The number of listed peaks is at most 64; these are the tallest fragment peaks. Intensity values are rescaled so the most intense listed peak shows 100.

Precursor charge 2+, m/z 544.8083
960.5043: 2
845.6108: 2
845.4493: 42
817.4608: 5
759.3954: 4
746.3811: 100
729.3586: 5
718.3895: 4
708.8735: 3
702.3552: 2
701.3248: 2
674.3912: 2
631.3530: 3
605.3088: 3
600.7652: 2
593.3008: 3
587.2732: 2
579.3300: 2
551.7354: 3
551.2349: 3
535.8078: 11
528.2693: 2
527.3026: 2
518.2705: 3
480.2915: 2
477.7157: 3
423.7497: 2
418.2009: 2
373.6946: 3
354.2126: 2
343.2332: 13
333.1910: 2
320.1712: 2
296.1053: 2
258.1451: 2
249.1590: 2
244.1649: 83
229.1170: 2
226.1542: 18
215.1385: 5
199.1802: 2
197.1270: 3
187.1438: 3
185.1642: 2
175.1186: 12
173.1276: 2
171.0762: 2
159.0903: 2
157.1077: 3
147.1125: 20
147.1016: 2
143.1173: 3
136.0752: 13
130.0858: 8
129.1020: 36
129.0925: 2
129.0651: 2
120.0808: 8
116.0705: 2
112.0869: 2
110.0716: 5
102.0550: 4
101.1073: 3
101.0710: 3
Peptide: RYPTLDVPK - 99%
PTMs: none; Elemental formula: C50H81N13O14; Mass error: -0.5 ppm; Explained intensity: 74%; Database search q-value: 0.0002; Source protein: NAD-dependent epimerase/dehydratase domain-containing protein (AXG93_815s1630, A0A176W0A0); Position in protein: 274-282; Protein's organism: Marchantia polymorpha; Measured neutral mass: 1087.602 Da
Interpreted peaks:
101.1073	imm(K)
112.0869	imm(R-NH3)
129.1020	y(1)-H2O
130.0858	y(1)-NH3
136.0752	imm(Y)
147.1125	y(1)
187.1438	TL-CO internal
197.1270	VP internal
215.1385	TL internal
226.1542	y(2)-H2O
229.1170	LD internal
244.1649	y(2)
320.1712	b(2)
343.2332	y(3)
373.6946	b(6)(2+)
518.2705	b(4)
631.3530	b(5)
718.3895	a(6)
729.3586	b(6)-NH3
746.3811	b(6)
845.4493	b(7)

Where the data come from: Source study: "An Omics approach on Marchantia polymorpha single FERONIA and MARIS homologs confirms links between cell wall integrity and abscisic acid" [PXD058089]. The sample derives from Marchantia polymorpha. Experimental condition: run type: fraction series; material: thallus with rhizoids; pooled conditions: Tak-1, Tak-2, Mpfer-1, Mpmri-1; extract: strong cation exchange fractionation; fraction: SCX fraction 8. Proteins were subjected to digestion with trypsin. How were the spectra acquired? On Q Exactive Plus, using HCD.